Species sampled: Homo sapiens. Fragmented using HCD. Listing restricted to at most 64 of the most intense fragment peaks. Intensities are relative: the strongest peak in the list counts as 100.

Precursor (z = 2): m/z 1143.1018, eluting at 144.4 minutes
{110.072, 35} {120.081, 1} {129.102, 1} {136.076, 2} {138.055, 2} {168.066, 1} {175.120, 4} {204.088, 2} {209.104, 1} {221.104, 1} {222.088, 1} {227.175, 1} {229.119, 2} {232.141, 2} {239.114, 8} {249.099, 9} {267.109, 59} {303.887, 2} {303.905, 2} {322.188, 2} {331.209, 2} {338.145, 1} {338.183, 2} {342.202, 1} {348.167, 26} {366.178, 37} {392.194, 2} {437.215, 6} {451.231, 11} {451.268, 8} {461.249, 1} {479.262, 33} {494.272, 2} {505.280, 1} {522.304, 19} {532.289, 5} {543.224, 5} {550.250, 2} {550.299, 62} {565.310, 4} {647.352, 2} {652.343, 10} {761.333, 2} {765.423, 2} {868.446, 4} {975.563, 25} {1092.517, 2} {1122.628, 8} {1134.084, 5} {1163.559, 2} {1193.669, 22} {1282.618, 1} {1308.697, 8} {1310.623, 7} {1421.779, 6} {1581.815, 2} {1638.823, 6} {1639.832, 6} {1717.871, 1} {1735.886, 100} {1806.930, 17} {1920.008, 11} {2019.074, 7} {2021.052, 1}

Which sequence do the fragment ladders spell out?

Neutral mass 2284.189 Da (precursor m/z 1143.1018, 2+).

y series | from C-terminus | start H2O + H+ (19.018):
y1 175.120: +156.102 = R
y2 232.141: +57.021 = G
y3 331.209: +99.068 = V
y4 494.272: +163.063 = Y
y5 565.310: +71.038 = A
y6 652.343: +87.033 = S
y7 765.423: +113.080 = L/I
y9 975.563: +210.140 = tentatively L/I + P, order unknown
y10 1122.628: +147.065 = F
y11 1193.669: +71.041 = A
y12 1308.697: +115.028 = D
y13 1421.779: +113.082 = L/I
y14 1581.815: +160.036 = C(+57.02)
y15 1638.823: +57.008 = G
y16 1735.886: +97.063 = P
y17 1806.930: +71.044 = A
y18 1920.008: +113.078 = L/I
y19 2019.074: +99.066 = V
How far from the last y ion to MH+? 266.12 = a gap (residues unknown)

Stepping through the b ions from the N-terminus, beginning from a proton (1.007):
b2 267.109: +266.102 = tentatively E + H, order unknown
b3 366.178: +99.069 = V
b4 479.262: +113.084 = L/I
b5 550.299: +71.037 = A
b6 647.352: +97.053 = P
b? 1092.517: +445.165 = a gap (residues unknown)
b? 1163.559: +71.042 = A
b? 1310.623: +147.064 = F

Sequence with mass gaps: [266.102 Da]VLAPGC(+57.02)LDAF[210.140 Da]LSAYVGR. I and L are not distinguished.

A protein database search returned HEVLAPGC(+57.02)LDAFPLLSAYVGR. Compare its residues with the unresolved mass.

The gap of 266.102 is HE, calculated 266.102.
The gap of 210.140 is PL, calculated 210.137.
Calculated mass 2284.167 Da; observed 2284.189 Da.

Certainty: probable, 90%
Matched peaks:
110.072	imm H
120.081	imm F
136.076	imm Y
175.120	y1
227.175	int. LL
229.119	int. EV
232.141	y2
239.114	a2
249.099	b2-H2O
267.109	b2
331.209	y3
338.183	a3
342.202	int. EVL
348.167	b3-H2O
366.178	b3
451.268	a4
461.249	b4-H2O
479.262	b4
494.272	y4
522.304	a5
532.289	b5-H2O
543.224	int. PGC(+57.02)LD
550.299	b5
565.310	y5
647.352	b6
652.343	y6
765.423	y7
868.446	y16++
975.563	y9
1092.517	b10
1122.628	y10
1134.084	precursor-H2O++
1163.559	b11
1193.669	y11
1308.697	y12
1310.623	b12
1421.779	y13
1581.815	y14
1638.823	y15
1639.832	y15 isotope
1717.871	y16-H2O
1735.886	y16
1806.930	y17
1920.008	y18
2019.074	y19